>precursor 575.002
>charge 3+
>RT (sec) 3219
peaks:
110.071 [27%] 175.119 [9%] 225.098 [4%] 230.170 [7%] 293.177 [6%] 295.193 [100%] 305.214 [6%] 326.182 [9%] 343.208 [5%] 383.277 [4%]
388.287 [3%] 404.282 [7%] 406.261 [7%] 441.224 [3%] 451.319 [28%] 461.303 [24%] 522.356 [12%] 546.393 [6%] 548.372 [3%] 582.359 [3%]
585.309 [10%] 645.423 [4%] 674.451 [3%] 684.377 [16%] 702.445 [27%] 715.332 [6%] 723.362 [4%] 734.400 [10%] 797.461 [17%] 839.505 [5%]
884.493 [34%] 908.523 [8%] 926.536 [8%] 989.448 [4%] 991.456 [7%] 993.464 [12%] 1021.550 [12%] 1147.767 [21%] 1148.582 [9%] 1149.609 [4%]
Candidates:
- [+304.2071]-VGIQHSLVNQPAR (near certain, 99%)
Formula: C69[13C]7H128N22[15N]2O21
Explained intensity: 49%
Bond coverage: 10 of 12
From protein: Polymerase delta-interacting protein 3 (Poldip3, Q8BG81)
Taxon: Mus musculus
Observed mass: 1721.984 Da
Annotation: imm. H at 110.071; y1 at 175.119; int HS at 225.098; cleaved tag at 305.214; y3-NH3 at 326.182; y3 at 343.208; b1 at 404.282; b2 at 461.303; a3 at 546.393; y5 at 585.309; a4 at 674.451; y6 at 684.377; b4 at 702.445; y7 at 797.461; b5 at 839.505; y8 at 884.493; b6-H2O at 908.523; b6 at 926.536; y9 at 1021.550; y10 at 1149.609

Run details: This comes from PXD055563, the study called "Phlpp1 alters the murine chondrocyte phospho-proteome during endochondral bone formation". Sample from Mus musculus. The sample: material: chondrocytes; extract: total protein (unenriched); fraction: 09. Digestion was done with trypsin. These spectra were measured on Orbitrap Fusion Lumos.